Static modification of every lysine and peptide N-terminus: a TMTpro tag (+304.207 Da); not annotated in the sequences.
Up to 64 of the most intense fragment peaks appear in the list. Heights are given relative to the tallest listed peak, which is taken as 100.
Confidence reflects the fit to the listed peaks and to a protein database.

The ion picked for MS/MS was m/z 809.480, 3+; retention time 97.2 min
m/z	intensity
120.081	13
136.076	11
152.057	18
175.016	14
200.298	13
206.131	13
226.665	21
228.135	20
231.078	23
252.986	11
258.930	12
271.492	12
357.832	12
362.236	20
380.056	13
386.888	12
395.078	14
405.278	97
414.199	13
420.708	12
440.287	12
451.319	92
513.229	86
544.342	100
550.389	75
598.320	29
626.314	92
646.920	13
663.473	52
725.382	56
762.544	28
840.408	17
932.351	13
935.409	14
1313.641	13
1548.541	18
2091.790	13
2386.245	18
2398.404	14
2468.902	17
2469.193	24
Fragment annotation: 451.319 [y1 +K]; 550.389 [y2 +V]; 663.473 [y3 +I]; 762.544 [y4 +V]; 362.236 [b1 +G]; 513.229 [b2 +C(+47.98)]; 626.314 [b3 +I]; 725.382 [b4 +V]; 840.408 [b5 +D]; 598.320 [a3]; 228.135 [internal-NL]; 414.199 [internal-DANL]; 440.287 [internal-VLNL]
Best candidate: GC(+47.98)IVDANLSVLNLVIVK
Estimated confidence: very likely, 90%
Chemical formula: C95[13C]14H190N22[15N]4O32S
Organism: Homo sapiens
Neutral mass: 2425.418 Da

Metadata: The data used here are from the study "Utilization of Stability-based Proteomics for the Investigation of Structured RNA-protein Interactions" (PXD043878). Organism: Homo sapiens. Conditions of this sample: strain: LNCaP; material: nuclear lysate. The sample was digested using trypsin. Fragment spectra were generated by HCD and measured on Orbitrap Exploris 480.